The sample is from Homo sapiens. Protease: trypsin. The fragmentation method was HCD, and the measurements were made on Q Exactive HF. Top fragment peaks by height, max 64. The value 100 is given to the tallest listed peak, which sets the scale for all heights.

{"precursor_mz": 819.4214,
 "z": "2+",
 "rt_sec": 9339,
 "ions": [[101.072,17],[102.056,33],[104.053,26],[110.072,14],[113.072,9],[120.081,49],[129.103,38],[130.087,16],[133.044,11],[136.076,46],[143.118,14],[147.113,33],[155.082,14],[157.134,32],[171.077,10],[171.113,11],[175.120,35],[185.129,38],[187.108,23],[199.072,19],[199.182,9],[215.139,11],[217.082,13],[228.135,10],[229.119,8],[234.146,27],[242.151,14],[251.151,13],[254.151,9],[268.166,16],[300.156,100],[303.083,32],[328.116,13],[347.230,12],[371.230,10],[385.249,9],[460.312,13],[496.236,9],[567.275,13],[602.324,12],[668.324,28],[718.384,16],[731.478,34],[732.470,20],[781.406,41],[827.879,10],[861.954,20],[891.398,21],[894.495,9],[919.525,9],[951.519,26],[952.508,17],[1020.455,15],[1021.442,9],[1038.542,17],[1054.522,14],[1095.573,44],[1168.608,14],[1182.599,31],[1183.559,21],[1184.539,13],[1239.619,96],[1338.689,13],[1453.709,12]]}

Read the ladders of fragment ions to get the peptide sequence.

Precursor m/z 819.4214, charge 2+, neutral mass 1636.828 Da.

y ions, from the C-terminus, starting at water plus a proton (19.018):
y1 175.120: +156.102 = R
y 496.236: +321.116 = a gap, not read here
y 567.275: +71.039 = A
y 668.324: +101.049 = T
y 781.406: +113.082 = L/I
y 894.495: +113.089 = L/I
y 951.519: +57.024 = G
y 1038.542: +87.023 = S
y 1095.573: +57.031 = G
y 1182.599: +87.026 = S
y 1239.619: +57.020 = G
y 1338.689: +99.070 = V
y 1453.709: +115.020 = D
Final y -> MH+: 184.13 = maybe A + L/I; order not shown

b ladder, read from the N-terminal end, beginning with a proton (1.007):
b2 185.129: +184.122 = maybe A + L/I; order not shown
b3 300.156: +115.027 = D

Together the steps give [184.122 Da]DVGSGSGLLTA[321.116 Da]R, with each open stretch written as its mass. Each L may be isoleucine.

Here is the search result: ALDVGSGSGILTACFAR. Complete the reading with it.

The gap of 184.122 is AL, calculated 184.121.
The gap of 321.116 is CFA, calculated 321.115.
Whole peptide: calculated 1636.824 Da, measured 1636.828.

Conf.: 0.99
Assigned peaks:
- 175.12: y1
- 496.24: y4
- 567.28: y5
- 668.32: y6
- 781.41: y7
- 894.50: y8
- 951.52: y9
- 1038.54: y10
- 1095.57: y11
- 1182.60: y12
- 1239.62: y13
- 1338.69: y14
- 1453.71: y15
- 185.13: b2
- 300.16: b3
- 952.51: b11-H2O
- 157.13: a2
- 143.12: int GI-CO
- 171.11: int GI
- 215.14: int LT
- 229.12: int LD
- 371.23: int SGIL
- 385.25: int GILT
- 120.08: imm(F)